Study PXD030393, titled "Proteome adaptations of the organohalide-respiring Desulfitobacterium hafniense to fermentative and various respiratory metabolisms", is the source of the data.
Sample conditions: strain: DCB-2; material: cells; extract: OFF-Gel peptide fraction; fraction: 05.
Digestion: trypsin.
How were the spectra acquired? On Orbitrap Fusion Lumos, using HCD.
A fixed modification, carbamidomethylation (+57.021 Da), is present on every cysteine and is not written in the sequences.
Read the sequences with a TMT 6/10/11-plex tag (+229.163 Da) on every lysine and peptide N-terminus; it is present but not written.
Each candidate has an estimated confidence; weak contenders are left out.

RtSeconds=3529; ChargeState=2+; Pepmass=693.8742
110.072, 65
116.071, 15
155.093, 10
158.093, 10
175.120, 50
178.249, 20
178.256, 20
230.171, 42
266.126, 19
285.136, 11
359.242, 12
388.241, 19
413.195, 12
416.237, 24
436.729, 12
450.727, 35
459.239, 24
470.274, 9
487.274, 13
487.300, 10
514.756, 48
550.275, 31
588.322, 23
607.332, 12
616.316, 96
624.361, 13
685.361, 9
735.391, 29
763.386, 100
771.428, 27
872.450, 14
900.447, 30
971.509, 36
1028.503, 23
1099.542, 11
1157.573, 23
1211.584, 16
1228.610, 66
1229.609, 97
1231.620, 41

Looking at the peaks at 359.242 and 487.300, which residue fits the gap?
It works out to 128.058, which fits glutamine (Q) (residue mass 128.059).

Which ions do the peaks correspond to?
* 175.120 = y1 +R
* 359.242 = y3 +AL
* 487.300 = y4 +Q
* 624.361 = y5 +H
* 771.428 = y6 +F
* 971.509 = y8 +AE
* 416.237 = b2 +GE
* 487.274 = b3 +A
* 616.316 = b4 +E
* 763.386 = b5 +F
* 900.447 = b6 +H
* 450.727 = b6²⁺
* 1028.503 = b7 +Q
* 514.756 = b7²⁺
* 1099.542 = b8 +A
* 550.275 = b8²⁺
* 158.093 = y1-NH3
* 470.274 = y4-NH3
* 607.332 = y5-NH3
* 388.241 = a2
* 588.322 = a4
* 735.391 = a5
* 872.450 = a6
* 685.361 = parent-NH3²⁺
* 266.126 = internal HQ
* 285.136 = internal FH
* 413.195 = internal FHQ
* 110.072 = imm. H
* 230.171 = intact tag

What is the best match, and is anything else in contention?
GEAEFHQALR - secure, 99%

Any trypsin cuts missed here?
None.